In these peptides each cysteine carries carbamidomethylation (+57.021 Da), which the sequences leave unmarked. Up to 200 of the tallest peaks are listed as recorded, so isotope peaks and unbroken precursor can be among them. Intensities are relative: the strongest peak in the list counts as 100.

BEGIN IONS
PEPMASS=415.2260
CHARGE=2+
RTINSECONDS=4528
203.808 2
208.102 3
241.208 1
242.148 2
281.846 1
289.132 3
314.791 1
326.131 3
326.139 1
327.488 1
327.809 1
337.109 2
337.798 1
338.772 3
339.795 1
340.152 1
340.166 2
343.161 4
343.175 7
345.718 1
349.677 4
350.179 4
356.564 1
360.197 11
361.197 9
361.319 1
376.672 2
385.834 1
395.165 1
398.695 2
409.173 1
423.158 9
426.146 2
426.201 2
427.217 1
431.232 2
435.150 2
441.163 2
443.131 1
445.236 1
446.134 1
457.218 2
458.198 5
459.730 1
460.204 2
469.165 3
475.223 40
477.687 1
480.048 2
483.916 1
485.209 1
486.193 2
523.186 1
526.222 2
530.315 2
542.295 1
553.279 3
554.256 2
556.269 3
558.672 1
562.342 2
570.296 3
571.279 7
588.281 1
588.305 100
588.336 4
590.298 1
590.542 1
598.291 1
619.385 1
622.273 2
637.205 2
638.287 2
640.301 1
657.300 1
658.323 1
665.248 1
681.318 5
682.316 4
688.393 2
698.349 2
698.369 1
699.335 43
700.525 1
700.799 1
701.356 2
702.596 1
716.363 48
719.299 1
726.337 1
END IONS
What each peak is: {"475.223": "y4", "588.305": "y5 +L", "716.363": "y6 +Q", "242.148": "b2 +LQ", "343.175": "y3-18", "457.218": "y4-18", "458.198": "y4-17", "570.296": "y5-18", "571.279": "y5-17", "698.349": "y6-18", "699.335": "y6-17", "349.677": "y6-18(2+)", "350.179": "y6-18(2+) 13C"}
Rank 1: LQLNEGR (70%); alternatively something unlisted (30%)
Measured neutral mass: 828.437 Da

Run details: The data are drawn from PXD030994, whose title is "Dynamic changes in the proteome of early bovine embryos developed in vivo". Organism(s): Bos taurus. Embryo pools lysed, reduced, alkylated and Trypsin/LysC digested with PreOmics iST kit; one embryo-equivalent (~300 ng) on Aurora C18 nanoLC column, 120 min gradient, timsTOF Pro DDA-PASEF; spectral counting quantification. Experimental condition: strain: Holstein (donor dams); material: pooled embryos; setting: developed in vivo; time: 8-12 cell stage. Cleavage enzyme: trypsin. Analysis was carried out on timsTOF Pro.